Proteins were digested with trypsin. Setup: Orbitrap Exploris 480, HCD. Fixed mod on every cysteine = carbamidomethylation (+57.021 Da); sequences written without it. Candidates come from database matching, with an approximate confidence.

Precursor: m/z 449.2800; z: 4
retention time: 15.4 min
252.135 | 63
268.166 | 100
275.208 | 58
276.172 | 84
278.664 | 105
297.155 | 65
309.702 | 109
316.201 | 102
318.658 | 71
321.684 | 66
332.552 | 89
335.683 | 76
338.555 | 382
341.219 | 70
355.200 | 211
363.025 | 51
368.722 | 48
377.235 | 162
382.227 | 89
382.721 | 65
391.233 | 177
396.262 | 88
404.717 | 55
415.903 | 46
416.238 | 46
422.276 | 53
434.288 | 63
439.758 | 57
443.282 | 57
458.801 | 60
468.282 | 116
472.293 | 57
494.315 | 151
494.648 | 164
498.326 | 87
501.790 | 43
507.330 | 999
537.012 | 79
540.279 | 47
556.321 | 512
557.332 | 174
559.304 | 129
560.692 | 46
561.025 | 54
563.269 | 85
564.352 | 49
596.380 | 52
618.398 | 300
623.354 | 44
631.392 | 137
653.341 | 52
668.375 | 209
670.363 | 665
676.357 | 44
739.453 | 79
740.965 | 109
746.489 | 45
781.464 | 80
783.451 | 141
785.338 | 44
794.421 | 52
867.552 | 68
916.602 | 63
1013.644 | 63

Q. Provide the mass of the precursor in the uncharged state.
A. Using (m/z − 1.00728) × 4, the mass is 1793.091 Da.

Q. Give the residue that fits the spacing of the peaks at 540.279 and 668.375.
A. Spacing 128.096 -> lysine (K), residue mass 128.095.

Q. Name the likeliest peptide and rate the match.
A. NAKPEKIPGLKPVFKK - 0.99

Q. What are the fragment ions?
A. 275.21 y2+, 422.28 y3+, 618.40 y5+, 309.70 y5++, 746.49 y6+, 916.60 y8+, 458.80 y8++, 1013.64 y9+, 507.33 y9++, 338.56 y9+++, 740.97 y13++, 494.32 y13+++, 537.01 y14+++, 560.69 y15+++, 540.28 b5+, 668.38 b6+, 781.46 b7+, 391.23 b7++, 439.76 b8++, 297.16 b3-NH3+, 382.23 b7-H2O++, 382.72 b7-NH3++, 268.17 int(IPG), 276.17 int(FK), 355.20 int(KPE), 396.26 int(KIPG), 468.28 int(PEKI), 472.29 int(KPVF), 494.65 y13+++ M+1, 561.03 y15+++ M+1